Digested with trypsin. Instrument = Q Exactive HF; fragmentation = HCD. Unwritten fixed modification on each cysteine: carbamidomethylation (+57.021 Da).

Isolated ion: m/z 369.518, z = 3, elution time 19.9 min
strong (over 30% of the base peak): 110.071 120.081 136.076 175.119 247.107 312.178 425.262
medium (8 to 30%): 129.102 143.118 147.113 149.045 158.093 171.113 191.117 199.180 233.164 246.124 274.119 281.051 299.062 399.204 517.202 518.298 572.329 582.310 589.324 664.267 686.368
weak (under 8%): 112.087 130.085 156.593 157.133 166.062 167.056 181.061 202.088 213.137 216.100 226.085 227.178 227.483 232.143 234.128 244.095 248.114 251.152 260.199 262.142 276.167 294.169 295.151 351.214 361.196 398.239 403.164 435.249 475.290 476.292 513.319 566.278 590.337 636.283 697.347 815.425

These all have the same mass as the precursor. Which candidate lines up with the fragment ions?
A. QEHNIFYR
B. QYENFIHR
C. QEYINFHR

Answer: B, QYENFIHR.

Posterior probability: 99%
Annotated peaks: imm(H) 110.07, imm(R-17) 112.09, imm(F) 120.08, imm(Y) 136.08, y2^2 156.59, y1-17 158.09, y1 175.12, y3^2 213.14, int EN 244.10, int IH 251.15, b2-18 274.12, y2-18 294.17, y2-17 295.15, y2 312.18, y6-18^2 399.20, b3-18 403.16, y3 425.26, b4-18 517.20, y4 572.33, b5-18 664.27, y5 686.37, y6 815.43